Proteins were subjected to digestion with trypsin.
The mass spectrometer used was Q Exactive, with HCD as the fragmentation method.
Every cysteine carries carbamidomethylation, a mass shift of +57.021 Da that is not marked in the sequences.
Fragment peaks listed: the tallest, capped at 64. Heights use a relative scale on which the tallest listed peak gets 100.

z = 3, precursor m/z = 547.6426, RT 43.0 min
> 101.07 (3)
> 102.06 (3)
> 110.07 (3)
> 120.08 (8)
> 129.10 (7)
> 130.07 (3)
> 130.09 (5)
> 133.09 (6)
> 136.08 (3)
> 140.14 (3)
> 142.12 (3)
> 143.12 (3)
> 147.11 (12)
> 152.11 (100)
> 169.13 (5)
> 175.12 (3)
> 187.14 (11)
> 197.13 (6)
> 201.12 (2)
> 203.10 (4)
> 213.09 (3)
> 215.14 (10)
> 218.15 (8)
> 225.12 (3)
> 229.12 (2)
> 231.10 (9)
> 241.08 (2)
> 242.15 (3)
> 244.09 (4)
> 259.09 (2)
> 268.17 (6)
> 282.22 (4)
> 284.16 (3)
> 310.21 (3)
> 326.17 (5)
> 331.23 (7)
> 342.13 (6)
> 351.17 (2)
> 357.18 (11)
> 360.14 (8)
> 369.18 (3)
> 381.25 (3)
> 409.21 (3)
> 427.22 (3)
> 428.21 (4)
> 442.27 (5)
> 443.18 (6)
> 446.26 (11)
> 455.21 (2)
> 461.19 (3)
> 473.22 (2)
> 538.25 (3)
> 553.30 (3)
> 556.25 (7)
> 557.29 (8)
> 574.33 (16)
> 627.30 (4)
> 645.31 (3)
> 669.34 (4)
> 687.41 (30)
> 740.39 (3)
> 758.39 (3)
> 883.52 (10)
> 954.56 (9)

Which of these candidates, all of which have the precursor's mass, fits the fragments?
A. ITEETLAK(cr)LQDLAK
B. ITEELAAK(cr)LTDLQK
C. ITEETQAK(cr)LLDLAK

A = ITEETLAK(cr)LQDLAK. b and y ions that find a matching peak: 11 for A, 3 for B and 6 for C.

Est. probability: 99%
Ions assigned: 101.07: immonium Q, 102.06: immonium E, 129.10: y1-H2O, 130.09: y1-NH3, 147.11: y1, 187.14: a2, 197.13: b2-H2O, 201.12: y2-NH3, 215.14: b2, 218.15: y2, 326.17: b3-H2O, 331.23: y3, 342.13: internal TEE-H2O, 357.18: internal LQD, 360.14: internal TEE, 381.25: internal LAK(cr), 428.21: internal QDLA, 442.27: y7²⁺, 446.26: y4, 455.21: b4-H2O, 461.19: internal TEET, 473.22: b4, 553.30: internal K(cr)LQD, 557.29: y5-NH3, 687.41: y6, 740.39: b7-H2O, 758.39: b7, 883.52: y7, 954.56: y8